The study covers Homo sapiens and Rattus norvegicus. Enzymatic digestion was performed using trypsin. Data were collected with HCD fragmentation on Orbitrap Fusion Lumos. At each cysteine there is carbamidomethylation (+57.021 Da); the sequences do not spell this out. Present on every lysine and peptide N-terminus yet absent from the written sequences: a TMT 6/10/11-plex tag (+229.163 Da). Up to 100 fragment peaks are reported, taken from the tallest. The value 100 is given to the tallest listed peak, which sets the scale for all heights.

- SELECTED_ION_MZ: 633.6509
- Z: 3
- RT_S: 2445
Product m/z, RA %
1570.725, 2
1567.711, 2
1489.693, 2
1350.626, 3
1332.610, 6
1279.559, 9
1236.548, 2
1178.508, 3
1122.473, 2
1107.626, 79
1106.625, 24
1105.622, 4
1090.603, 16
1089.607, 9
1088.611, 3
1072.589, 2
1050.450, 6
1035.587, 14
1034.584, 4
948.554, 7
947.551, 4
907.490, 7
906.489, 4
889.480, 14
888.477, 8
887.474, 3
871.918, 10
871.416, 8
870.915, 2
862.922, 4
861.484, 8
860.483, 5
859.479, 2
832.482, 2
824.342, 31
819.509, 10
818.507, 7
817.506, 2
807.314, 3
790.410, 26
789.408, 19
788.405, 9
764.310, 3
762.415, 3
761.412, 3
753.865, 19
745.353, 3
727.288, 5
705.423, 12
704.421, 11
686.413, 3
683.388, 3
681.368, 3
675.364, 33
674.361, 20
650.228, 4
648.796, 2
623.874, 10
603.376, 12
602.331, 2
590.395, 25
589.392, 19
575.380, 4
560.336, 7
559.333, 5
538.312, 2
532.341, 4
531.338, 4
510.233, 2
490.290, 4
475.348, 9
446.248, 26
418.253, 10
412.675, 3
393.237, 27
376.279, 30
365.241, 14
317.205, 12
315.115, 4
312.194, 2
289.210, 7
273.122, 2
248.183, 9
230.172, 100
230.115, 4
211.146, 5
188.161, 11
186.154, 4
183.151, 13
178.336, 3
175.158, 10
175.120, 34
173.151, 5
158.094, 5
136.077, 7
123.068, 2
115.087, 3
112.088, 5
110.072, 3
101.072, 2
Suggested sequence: YPITQSRPGCYGDR [99%]
Molecular formula: C79[13C]4H128N23[15N]O25S | Theoretical neutral mass: 1897.9308 Da | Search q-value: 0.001 | Neutral mass: 1897.931 Da | Residues whose order the peaks leave open: S6-R7, G9-C10, Y11-D13
Matched peaks: y1 = 175.120, y4 = 510.233, y6 = 727.288, y7 = 824.342, y7 2+ = 412.675, y11 2+ = 648.796, y13 2+ = 753.865, b1 = 393.237, b2 = 490.290, b3 = 603.376, b4 = 704.421, b5 = 832.482, b7 2+ = 538.312, b13 2+ = 862.922, y1-NH3 = 158.094, y2-NH3 = 273.122, y7-NH3 = 807.314, y9-NH3 = 1050.450, y10-NH3 = 1178.508, y11-NH3 = 1279.559, y13-NH3 = 1489.693, y13-NH3 2+ = 745.353, b4-H2O = 686.413, a1 = 365.241, a3 = 575.380, internal PIT = 312.194, internal PGC = 315.115, internal PGCYGD = 650.228, internal PITQSR = 683.388, Imm-Q = 101.072, Imm-R-NH3 = 112.088, Imm-Y = 136.077, whole tag = 230.172